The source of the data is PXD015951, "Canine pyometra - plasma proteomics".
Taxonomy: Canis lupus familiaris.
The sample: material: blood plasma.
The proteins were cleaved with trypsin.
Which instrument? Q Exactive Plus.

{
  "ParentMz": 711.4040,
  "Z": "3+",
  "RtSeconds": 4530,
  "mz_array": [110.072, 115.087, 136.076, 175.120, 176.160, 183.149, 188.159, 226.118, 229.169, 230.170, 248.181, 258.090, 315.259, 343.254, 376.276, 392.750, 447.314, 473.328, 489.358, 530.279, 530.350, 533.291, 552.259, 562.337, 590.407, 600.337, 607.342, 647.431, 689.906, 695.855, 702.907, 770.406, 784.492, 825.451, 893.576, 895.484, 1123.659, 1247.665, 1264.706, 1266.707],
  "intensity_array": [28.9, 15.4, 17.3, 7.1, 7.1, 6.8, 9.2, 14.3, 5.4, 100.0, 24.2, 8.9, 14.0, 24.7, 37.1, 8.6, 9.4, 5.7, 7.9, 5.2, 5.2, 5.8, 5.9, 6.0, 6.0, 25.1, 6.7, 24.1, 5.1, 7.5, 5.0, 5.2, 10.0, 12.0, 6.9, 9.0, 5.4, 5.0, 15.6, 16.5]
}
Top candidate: [TMT6plex]-IPC[Carbamidomethyl]PQPSPIEHGTIK[TMT6plex]
Match confidence: 0.99
Close rivals: none found
Error: +1.7 ppm; Explained intensity: 63%; Bonds covered: 9 of 14; Measured neutral mass: 2131.190 Da
Peaks accounted for: 110.07: imm H, 226.12: PQ internal, 230.17: tag ion, 258.09: PC[Carbamidomethyl] internal, 315.26: a1, 343.25: b1, 376.28: y1, 392.75: y5 2+, 489.36: y2, 562.34: y8 2+, 590.41: y3, 600.34: b3, 647.43: y4, 784.49: y5, 825.45: b5, 895.48: y14 2+, 1123.66: y8